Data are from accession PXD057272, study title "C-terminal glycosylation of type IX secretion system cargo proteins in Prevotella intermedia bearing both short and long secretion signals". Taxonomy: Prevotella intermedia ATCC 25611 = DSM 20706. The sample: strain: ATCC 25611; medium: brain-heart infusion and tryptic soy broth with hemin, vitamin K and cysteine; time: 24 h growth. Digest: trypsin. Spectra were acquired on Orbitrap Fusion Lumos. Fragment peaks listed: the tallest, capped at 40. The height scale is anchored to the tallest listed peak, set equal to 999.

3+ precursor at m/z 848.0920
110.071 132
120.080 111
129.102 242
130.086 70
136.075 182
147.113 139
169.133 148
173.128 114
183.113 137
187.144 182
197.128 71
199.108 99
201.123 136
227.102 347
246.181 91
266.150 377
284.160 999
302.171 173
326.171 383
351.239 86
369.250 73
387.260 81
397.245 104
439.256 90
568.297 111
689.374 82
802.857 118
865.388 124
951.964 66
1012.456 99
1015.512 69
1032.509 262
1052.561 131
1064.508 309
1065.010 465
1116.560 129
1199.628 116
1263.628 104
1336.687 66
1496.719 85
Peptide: ISTIPEVIEC(+57.02)HFTTGSYTM(+15.99)LVK
Probability correct: 0.90
Close rivals: -
Matched intensity: 78%; Cleavages seen: 8 of 21; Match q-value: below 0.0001; Observed mass: 2541.254 Da
Peak assignments:
110.071 132 immonium H
120.080 111 immonium F
129.102 242 y1-H2O+
130.086 70 y1-NH3+
136.075 182 immonium Y
147.113 139 y1+
169.133 148 unknown
173.128 114 a2+
183.113 137 b2-H2O+
187.144 182 unknown
197.128 71 unknown
199.108 99 PE-CO internal
201.123 136 b2+
227.102 347 PE internal
246.181 91 y2+
266.150 377 unknown
284.160 999 b3-H2O+
302.171 173 b3+
326.171 383 PEV internal
351.239 86 unknown
369.250 73 unknown
387.260 81 unknown
397.245 104 b4-H2O+
439.256 90 IPEV internal
568.297 111 PEVIE internal
689.374 82 unknown
802.857 118 unknown
865.388 124 unknown
951.964 66 unknown
1012.456 99 unknown
1015.512 69 y9+
1032.509 262 y18-CH4SO++
1052.561 131 y10-CH4SO+
1064.508 309 y18++
1065.010 465 y18++ iso1
1116.560 129 y10+
1199.628 116 y11-CH4SO+
1263.628 104 y11+
1336.687 66 y12-CH4SO+
1496.719 85 y13-CH4SO+